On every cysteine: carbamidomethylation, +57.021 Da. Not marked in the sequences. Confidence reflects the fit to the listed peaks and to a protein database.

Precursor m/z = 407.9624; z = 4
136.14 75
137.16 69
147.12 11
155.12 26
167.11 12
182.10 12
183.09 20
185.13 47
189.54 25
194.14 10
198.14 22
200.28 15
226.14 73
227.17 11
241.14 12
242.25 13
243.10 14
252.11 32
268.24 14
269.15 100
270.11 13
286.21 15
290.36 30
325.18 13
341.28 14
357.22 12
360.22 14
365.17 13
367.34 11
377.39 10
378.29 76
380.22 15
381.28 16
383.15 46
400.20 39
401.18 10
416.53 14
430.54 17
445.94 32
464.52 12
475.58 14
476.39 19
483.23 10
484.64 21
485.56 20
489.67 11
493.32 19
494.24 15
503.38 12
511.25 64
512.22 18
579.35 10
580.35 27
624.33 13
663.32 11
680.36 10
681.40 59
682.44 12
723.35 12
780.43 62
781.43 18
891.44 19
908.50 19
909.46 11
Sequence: MHNQIPQVTSDGK(+8.01)R(+10.01), very high, 99%
Precursor mass error: -0.9 ppm | Intensity explained: 44% | Bonds covered: 11 of 13 | Protein: ATP-dependent RNA helicase DDX1 (DDX1, Q92499) | Location: 387-400
Assignments: y1 (185.13); y3 (378.29); y4 (493.32); y5 (580.35); y6 (681.40); y6(2+) (341.28); y7 (780.43); y8 (908.50); y9(2+) (503.38); b2 (269.15); b3 (383.15); b4 (511.25); b5 (624.33); b13(2+) (723.35); y1-H2O (167.11); b3-H2O (365.17); a2 (241.14); a4 (483.23); b4 M+1 (512.22); y6 M+1 (682.44); y7 M+1 (781.43); y8 M+1 (909.46)

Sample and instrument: Derived from Homo sapiens. MS/MS acquired on Orbitrap Fusion. MS2 resolution: low (0.5 m/z tolerance).